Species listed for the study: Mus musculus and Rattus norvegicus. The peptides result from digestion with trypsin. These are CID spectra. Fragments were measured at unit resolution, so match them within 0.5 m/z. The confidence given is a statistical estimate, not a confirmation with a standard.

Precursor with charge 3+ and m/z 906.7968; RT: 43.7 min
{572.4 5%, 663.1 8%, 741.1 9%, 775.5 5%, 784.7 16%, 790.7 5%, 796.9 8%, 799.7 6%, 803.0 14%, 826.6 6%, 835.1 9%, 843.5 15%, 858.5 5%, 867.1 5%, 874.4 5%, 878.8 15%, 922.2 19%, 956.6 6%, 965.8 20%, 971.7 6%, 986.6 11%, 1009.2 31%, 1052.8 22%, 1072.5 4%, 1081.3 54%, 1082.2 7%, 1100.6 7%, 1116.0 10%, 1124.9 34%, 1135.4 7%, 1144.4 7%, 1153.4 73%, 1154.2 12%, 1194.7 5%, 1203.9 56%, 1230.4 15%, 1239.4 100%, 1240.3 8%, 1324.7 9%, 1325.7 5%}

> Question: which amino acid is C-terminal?
Arginine, symbol R.

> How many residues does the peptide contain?
Residue count: 27.

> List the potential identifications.
QLATGSGSSSSSTSRPQLSPTEINAVR 99%

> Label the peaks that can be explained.
y5 at 572.4, y9 at 986.6, y12 at 1324.7, y12^2 at 663.1, y13^2 at 741.1, y14^2 at 784.7, y15^2 at 835.1, y16^2 at 878.8, y17^2 at 922.2, y18^2 at 965.8, y19^2 at 1009.2, y20^2 at 1052.8, y21^2 at 1081.3, y22^2 at 1124.9, y23^2 at 1153.4, y24^2 at 1203.9, y24^3 at 803.0, y25^2 at 1239.4, b18^2 at 867.1, y14-H2O^2 at 775.5, y18-H2O^2 at 956.6, y24-H2O^2 at 1194.7, y12 isotope at 1325.7

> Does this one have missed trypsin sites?
The peptide contains none.

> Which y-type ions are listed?
y5, y9, y12, y13, y14, y15, y16, y17, y18, y19, y20, y21, y22, y23, y24 and y25.

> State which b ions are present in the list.
b18.

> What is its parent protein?
Isoform 2 of Nucleolar protein 4 (Nol4, P60954-2, Mus musculus), residues 510 to 536 (other genes whose proteins hold it: 2).